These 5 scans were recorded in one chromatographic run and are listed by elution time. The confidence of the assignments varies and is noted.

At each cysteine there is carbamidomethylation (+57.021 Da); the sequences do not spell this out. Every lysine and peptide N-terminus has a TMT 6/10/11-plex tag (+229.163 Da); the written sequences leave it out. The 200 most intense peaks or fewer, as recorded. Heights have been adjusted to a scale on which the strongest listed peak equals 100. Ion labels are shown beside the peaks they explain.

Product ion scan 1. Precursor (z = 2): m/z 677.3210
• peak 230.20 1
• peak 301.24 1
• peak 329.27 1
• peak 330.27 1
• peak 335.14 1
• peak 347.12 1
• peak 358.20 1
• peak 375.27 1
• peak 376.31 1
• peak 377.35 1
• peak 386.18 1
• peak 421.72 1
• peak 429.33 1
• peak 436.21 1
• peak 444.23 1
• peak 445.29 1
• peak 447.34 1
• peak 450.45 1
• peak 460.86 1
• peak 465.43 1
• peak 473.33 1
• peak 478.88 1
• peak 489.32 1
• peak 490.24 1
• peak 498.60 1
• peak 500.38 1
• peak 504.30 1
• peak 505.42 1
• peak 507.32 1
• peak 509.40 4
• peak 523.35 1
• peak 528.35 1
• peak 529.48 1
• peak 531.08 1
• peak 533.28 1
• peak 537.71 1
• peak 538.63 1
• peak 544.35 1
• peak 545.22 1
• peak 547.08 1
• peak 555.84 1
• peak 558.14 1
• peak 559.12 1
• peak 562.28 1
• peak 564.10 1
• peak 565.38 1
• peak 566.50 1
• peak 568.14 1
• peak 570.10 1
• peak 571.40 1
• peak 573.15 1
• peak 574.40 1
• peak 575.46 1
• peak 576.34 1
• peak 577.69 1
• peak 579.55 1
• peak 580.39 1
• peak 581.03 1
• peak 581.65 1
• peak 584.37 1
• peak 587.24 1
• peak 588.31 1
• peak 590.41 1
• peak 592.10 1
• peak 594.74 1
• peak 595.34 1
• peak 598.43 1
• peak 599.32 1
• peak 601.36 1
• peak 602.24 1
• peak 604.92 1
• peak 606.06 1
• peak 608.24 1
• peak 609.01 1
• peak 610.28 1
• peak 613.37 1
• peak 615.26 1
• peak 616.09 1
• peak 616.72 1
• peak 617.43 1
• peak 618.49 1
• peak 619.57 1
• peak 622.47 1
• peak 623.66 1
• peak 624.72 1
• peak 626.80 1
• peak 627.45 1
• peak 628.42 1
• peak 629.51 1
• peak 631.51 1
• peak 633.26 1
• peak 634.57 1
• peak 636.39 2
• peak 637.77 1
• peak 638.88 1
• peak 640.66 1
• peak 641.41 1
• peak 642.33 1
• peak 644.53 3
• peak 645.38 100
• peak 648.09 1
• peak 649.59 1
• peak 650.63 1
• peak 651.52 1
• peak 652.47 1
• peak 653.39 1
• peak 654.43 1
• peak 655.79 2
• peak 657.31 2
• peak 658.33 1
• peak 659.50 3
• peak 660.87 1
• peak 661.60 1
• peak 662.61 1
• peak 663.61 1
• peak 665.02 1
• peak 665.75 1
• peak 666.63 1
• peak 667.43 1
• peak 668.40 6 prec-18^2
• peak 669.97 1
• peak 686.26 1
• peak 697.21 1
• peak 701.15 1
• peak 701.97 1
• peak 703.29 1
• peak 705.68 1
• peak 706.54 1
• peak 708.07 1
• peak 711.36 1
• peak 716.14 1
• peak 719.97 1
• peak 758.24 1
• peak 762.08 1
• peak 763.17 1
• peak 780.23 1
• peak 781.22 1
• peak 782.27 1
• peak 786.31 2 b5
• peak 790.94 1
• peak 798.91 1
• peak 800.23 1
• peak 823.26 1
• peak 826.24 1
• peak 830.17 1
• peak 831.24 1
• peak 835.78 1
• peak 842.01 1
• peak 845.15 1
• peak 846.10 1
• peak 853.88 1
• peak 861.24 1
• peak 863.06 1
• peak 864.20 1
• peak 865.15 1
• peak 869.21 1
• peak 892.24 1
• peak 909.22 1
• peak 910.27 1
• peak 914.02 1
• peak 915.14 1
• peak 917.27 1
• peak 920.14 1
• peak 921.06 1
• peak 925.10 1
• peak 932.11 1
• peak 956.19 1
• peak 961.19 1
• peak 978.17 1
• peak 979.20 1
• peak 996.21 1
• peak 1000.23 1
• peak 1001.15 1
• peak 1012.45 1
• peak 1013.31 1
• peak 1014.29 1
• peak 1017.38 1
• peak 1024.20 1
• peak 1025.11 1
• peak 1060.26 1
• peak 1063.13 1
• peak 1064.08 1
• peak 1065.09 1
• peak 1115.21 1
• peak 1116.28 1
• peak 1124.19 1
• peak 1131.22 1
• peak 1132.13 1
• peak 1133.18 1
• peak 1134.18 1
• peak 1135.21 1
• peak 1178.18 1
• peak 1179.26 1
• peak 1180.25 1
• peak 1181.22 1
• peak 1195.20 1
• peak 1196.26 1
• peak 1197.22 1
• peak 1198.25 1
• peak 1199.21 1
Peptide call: QAVEEM[+15.9949]MDR, low, 45% / QAVEEMM[+15.9949]DR, low, 40%
Localization is not certain.

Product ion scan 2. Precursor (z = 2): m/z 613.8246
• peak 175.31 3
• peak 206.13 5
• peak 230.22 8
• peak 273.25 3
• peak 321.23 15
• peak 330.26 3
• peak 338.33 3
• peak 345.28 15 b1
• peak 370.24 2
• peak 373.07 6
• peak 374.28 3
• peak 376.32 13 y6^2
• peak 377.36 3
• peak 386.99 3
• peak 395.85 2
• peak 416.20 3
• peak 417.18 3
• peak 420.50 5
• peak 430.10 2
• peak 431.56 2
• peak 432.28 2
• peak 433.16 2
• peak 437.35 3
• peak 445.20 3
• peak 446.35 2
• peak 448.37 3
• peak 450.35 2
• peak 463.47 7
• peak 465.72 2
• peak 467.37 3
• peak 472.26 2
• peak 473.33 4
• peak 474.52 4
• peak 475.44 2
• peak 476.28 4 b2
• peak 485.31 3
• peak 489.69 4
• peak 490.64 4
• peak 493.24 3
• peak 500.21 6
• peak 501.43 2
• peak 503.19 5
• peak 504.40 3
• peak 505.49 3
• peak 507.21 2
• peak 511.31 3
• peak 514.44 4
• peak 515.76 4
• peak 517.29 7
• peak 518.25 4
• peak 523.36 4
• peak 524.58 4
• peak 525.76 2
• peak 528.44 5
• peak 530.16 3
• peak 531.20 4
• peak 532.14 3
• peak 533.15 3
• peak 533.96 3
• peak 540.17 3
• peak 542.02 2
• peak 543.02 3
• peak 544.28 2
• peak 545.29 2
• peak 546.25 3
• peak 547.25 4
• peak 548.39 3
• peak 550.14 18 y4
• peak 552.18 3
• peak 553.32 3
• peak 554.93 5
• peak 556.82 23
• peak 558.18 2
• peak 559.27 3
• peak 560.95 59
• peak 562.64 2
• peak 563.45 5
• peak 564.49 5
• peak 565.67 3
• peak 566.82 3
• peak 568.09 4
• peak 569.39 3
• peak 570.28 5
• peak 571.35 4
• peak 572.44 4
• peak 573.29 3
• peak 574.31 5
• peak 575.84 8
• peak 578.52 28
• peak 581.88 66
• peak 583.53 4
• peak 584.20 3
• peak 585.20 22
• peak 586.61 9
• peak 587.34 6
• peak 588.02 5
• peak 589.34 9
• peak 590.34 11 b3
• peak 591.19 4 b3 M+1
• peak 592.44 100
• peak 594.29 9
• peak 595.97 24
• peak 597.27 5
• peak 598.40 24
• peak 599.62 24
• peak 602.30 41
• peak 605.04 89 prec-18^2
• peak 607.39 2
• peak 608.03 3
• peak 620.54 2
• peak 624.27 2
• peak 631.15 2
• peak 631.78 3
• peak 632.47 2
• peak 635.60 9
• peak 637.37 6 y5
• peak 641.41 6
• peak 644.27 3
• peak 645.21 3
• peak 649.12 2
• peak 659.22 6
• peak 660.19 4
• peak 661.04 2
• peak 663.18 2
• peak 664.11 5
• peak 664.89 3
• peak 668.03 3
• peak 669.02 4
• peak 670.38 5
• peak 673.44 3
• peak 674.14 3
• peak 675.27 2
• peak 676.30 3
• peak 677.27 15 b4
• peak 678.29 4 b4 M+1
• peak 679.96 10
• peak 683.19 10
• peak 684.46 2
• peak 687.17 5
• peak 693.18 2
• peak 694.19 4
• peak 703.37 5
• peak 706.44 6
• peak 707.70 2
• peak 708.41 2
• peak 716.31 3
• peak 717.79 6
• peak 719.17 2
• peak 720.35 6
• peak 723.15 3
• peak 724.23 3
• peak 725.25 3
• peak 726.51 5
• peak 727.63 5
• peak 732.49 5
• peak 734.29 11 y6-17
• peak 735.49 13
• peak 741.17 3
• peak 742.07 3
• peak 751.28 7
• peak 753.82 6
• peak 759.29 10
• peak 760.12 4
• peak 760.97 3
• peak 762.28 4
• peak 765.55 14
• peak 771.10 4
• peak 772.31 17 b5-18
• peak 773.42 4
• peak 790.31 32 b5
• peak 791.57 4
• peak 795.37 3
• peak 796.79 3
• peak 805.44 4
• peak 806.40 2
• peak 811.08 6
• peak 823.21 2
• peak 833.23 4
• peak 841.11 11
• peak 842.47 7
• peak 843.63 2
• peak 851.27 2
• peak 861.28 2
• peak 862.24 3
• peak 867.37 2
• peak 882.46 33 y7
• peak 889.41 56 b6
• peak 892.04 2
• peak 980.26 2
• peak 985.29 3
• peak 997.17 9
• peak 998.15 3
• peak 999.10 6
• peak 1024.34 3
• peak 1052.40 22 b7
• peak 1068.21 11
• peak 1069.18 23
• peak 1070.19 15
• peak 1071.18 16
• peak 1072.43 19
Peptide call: DMNSLVYR, high, 99%
PTMs: only the fixed ones; Calculated monoisotopic mass: 1225.6328 Da; Share of listed intensity explained: 23%

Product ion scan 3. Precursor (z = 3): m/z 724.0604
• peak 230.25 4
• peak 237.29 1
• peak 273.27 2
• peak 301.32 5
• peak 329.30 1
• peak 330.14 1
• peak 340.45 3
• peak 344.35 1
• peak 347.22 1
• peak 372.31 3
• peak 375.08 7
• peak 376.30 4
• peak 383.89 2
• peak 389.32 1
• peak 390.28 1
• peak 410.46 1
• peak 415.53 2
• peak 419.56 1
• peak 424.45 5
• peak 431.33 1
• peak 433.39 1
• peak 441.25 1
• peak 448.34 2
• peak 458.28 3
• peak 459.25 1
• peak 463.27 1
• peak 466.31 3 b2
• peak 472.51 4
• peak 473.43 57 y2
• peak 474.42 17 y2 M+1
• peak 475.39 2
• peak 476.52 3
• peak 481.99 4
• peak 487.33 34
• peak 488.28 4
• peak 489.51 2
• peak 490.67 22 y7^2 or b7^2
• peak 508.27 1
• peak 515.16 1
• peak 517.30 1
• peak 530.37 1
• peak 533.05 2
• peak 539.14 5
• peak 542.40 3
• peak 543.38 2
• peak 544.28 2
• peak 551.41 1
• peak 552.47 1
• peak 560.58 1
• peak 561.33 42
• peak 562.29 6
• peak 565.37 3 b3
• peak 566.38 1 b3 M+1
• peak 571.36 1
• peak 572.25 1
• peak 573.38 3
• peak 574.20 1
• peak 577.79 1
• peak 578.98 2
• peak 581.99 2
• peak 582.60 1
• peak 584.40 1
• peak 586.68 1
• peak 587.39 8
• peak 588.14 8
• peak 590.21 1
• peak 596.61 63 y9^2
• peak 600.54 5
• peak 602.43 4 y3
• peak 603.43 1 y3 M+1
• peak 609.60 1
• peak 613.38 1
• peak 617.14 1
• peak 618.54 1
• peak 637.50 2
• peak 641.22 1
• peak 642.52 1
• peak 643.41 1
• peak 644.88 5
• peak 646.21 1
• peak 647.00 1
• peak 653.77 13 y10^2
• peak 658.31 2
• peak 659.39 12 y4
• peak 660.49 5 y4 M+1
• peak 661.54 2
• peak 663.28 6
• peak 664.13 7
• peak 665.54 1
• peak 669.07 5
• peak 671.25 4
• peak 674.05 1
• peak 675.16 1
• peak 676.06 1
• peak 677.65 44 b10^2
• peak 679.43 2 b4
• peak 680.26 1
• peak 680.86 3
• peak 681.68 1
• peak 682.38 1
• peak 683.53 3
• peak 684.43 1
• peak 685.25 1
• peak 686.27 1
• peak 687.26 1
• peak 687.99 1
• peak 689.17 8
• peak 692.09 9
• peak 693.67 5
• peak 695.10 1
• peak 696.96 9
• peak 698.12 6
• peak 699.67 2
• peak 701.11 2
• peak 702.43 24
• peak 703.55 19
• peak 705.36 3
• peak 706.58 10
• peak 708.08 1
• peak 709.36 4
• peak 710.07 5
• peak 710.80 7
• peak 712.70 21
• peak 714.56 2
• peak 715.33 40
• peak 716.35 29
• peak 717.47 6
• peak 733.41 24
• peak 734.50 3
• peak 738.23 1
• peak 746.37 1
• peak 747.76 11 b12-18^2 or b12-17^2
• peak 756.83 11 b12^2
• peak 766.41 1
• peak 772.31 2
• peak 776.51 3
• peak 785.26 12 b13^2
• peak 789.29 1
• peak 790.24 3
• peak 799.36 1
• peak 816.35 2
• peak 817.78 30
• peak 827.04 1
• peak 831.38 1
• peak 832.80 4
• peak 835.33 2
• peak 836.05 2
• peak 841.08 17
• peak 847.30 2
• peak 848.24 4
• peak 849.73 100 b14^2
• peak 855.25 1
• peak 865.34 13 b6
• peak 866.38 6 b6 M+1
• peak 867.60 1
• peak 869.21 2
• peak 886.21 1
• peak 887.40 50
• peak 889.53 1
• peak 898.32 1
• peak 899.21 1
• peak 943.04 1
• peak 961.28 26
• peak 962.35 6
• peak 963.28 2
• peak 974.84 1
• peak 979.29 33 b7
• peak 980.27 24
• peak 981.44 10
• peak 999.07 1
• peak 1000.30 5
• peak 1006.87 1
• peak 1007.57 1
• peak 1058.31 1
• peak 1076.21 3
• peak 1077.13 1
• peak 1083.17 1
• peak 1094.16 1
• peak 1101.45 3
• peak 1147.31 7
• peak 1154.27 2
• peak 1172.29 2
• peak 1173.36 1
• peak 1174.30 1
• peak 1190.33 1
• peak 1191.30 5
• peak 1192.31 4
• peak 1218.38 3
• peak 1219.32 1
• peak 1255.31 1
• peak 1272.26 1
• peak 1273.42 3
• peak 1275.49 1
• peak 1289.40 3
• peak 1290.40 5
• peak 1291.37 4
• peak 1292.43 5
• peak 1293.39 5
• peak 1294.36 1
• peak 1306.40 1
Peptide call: VHVNSVNPNYTGGEPK, high, 99%
PTMs: only the fixed ones; Calculated monoisotopic mass: 2169.1584 Da; Share of listed intensity explained: 35%

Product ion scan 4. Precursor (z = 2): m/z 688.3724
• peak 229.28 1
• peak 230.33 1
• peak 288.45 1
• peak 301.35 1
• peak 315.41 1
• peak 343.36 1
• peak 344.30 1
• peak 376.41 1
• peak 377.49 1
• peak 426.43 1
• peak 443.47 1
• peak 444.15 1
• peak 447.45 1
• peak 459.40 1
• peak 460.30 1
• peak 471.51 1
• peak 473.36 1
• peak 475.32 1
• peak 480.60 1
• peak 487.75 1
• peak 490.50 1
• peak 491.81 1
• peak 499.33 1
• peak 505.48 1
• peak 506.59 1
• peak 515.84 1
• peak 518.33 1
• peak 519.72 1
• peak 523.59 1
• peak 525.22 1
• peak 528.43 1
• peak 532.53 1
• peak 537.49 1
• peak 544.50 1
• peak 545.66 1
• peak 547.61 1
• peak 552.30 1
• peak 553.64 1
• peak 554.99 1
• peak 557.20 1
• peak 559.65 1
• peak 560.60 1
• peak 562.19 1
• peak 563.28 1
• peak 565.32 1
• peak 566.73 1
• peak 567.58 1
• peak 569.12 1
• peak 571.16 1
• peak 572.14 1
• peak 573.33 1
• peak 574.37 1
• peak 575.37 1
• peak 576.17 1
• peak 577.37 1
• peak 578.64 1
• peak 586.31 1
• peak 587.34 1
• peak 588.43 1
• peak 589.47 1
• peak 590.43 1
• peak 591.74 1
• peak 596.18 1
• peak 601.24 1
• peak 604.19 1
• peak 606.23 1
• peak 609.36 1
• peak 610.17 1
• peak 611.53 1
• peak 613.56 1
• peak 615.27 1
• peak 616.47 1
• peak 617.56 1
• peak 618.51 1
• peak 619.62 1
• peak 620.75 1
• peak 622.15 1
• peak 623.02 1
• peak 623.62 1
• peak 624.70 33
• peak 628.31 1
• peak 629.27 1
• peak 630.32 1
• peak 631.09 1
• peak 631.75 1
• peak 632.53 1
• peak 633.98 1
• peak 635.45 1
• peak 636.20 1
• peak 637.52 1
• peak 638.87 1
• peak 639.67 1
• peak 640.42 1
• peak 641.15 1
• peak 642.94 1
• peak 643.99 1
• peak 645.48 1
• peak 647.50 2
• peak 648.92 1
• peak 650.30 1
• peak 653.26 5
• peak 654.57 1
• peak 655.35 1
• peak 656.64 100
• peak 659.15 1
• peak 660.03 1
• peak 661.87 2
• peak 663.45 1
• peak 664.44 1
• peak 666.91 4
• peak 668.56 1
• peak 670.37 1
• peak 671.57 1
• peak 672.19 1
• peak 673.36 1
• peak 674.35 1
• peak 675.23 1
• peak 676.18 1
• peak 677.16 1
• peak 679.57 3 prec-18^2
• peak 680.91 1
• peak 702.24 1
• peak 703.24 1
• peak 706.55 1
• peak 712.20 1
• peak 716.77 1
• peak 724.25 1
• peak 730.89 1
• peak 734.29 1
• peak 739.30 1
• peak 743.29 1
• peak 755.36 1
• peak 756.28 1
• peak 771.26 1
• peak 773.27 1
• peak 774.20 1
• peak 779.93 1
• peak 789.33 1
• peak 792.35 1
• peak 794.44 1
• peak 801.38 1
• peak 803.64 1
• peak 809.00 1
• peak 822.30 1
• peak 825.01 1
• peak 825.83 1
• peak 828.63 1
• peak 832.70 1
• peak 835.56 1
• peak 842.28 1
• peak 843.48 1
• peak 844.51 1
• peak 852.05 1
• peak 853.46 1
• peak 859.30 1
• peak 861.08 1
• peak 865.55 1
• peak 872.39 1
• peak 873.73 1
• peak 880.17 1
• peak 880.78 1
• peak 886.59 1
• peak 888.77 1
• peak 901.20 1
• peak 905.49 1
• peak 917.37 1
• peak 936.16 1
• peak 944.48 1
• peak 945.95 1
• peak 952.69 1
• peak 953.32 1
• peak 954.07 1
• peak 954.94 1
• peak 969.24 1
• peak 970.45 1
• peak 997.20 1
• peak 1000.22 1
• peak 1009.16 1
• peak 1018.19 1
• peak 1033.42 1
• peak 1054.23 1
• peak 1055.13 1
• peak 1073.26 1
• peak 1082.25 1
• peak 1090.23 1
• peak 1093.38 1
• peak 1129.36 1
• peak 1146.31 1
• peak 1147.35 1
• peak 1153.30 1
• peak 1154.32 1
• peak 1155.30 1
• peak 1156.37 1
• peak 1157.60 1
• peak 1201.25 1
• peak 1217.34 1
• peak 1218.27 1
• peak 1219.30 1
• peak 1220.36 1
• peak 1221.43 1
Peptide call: IM[+15.9949]FSEM[+15.9949]K, fairly high, 90%
PTMs: oxidation on M2 and oxidation on M6; Calculated monoisotopic mass: 1374.7293 Da; Share of listed intensity explained: 1%

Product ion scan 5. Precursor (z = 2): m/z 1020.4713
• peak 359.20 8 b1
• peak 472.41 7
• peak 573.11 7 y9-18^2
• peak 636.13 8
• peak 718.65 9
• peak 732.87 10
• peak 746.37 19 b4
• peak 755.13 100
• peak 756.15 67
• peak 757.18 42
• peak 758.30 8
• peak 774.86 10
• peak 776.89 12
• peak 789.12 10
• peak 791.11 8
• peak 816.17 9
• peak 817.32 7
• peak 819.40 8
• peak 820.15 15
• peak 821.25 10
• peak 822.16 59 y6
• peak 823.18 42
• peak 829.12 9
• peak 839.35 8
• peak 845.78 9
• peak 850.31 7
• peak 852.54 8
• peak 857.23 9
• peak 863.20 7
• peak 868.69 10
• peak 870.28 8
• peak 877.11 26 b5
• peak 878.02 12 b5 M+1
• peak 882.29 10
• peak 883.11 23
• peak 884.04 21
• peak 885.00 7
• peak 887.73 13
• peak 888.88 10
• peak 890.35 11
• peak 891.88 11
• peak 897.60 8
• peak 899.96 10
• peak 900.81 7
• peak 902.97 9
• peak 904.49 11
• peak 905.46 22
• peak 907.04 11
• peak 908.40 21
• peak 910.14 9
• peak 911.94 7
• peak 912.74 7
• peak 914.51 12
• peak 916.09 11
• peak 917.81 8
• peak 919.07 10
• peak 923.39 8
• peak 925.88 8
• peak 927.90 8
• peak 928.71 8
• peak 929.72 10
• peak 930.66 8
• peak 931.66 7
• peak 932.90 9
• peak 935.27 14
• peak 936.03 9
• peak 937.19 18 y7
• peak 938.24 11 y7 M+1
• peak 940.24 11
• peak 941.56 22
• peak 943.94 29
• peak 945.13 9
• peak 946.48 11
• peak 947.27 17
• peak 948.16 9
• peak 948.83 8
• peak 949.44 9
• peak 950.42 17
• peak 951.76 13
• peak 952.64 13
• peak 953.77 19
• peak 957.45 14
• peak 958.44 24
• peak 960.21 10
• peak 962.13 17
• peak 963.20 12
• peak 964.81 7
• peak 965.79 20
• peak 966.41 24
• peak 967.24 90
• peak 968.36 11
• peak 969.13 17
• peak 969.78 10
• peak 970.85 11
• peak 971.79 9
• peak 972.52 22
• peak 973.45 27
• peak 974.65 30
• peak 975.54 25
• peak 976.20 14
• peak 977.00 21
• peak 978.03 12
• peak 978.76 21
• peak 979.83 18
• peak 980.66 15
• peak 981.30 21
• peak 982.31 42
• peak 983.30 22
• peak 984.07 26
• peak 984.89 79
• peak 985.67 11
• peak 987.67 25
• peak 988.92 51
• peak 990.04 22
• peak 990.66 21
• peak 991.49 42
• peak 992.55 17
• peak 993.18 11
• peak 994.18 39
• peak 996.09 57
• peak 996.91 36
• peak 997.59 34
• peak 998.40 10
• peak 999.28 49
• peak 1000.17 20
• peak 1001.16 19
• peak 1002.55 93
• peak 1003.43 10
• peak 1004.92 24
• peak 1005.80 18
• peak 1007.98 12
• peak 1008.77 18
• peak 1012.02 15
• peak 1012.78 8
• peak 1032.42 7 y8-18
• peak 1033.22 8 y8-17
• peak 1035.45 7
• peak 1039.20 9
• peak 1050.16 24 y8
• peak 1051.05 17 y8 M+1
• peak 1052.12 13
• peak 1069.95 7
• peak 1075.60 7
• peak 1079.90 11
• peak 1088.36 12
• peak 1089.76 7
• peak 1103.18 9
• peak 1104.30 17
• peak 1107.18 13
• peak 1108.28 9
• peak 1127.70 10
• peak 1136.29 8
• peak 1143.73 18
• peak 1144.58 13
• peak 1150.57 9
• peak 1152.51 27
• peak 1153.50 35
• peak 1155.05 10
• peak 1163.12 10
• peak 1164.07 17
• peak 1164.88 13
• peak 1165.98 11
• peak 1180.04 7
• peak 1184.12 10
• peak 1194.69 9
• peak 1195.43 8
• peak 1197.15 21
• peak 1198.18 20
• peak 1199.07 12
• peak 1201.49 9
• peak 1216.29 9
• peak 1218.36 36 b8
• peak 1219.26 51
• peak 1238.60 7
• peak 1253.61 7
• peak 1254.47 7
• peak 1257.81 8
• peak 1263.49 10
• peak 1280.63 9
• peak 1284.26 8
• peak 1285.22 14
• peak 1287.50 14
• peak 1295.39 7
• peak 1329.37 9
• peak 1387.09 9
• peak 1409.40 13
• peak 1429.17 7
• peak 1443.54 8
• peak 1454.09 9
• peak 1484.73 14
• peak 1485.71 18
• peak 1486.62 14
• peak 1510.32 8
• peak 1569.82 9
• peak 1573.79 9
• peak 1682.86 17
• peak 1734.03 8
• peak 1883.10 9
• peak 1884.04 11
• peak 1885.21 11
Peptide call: ELCNMILDCCAQQR, fairly high, 90%
PTMs: only the fixed ones; Calculated monoisotopic mass: 2038.9260 Da; Share of listed intensity explained: 8%

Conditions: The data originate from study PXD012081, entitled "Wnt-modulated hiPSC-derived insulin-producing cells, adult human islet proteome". In terms of species, the sample is from Homo sapiens. Recorded for this sample: run type: fraction series; material: hiPSC-derived pancreatic endocrine cells and adult pancreatic islets (mixed in TMT pool); extract: basic pH reversed-phase peptide fraction. Proteins were digested with trypsin. MS instrument: Orbitrap Fusion | fragmentation: CID. Fragments were measured at unit resolution, so match them within 0.5 m/z.